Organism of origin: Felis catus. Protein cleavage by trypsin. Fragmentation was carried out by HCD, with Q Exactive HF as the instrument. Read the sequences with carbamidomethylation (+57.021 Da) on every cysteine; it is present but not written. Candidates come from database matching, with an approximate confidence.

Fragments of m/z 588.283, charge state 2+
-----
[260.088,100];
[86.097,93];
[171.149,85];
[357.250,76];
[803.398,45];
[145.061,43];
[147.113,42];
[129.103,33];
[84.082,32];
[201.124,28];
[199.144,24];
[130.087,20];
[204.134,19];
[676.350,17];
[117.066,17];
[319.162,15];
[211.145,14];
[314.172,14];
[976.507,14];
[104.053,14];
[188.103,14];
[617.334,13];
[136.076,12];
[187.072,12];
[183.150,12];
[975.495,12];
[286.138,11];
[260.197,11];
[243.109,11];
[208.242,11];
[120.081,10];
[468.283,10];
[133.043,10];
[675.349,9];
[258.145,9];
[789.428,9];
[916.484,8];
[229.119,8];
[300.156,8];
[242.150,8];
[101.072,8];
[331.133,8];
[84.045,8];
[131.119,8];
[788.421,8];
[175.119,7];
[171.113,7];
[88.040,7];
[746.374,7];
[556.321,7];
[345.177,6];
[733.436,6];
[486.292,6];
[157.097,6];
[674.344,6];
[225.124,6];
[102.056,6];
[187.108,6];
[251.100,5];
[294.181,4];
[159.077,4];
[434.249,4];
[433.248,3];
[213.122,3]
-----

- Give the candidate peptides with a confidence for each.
  SGDLGEMEPLK
Estimated confidence: almost certain

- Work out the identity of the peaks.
  y1+ (147.113) | y2+ (260.197) | y3+ (357.250) | y4+ (486.292) | y5+ (617.334) | y6+ (746.374) | y7+ (803.398) | y8+ (916.484) | b2+ (145.061) | b3+ (260.088) | y1-H2O+ (129.103) | y1-NH3+ (130.087) | y4-H2O+ (468.283) | a2+ (117.066) | internal GE-CO (159.077) | internal LG (171.113) | internal PL-CO (183.150) | internal GE (187.072) | internal DL-CO (201.124) | internal PL (211.145) | internal DL (229.119) | internal GDL (286.138) | internal LGE (300.156) | imm(E-H2O) (84.045) | imm(K-NH3) (84.082) | imm(L/I) (86.097) | imm(D) (88.040) | imm(E) (102.056) | imm(M) (104.053)

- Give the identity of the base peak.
  m/z 260.088 is identified as b3+, representing the first 3 residues (SGD), charge 1+.

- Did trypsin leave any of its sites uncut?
  It has none.